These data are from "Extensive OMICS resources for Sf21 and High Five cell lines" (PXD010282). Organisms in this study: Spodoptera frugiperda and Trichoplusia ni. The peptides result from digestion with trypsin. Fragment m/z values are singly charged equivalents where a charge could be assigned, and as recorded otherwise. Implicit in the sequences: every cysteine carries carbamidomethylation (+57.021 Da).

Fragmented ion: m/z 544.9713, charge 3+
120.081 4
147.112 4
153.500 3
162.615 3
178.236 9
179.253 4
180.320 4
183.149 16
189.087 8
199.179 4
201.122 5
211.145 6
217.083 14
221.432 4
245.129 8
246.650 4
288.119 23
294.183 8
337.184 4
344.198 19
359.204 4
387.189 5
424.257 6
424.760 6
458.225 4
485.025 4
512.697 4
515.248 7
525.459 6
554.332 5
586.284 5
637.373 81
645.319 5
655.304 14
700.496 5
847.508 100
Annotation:
  847.508 y7+
  637.373 y5+
  288.119 b3+
  344.198 internal PFV
  183.149 internal LP-CO
  655.304 b8-H2O+
  217.083 b2+
  189.087 a2+
  294.183 y2+
  245.129 internal PF
  515.248 b6+
  211.145 internal LP
  424.760 y7++ M+1
  424.257 y7++
  586.284 b7+
  387.189 b4+
  554.332 internal PLPFV
  201.122 internal SL
  458.225 b5+
  120.081 imm(F)
  147.112 y1+
Top hit: SEAVAGASLPLPFVFK - very strong
Elemental formula: C78H121N17O21; Theoretical neutral mass: 1631.8923 Da; Bond coverage: 10 of 15; Protein match: 60S ribosomal protein L4 (LOC113508986, A0A7E5X5U8); Residues whose order the peaks leave open: S1-E2, S8-L9, P10-L11, P12-V14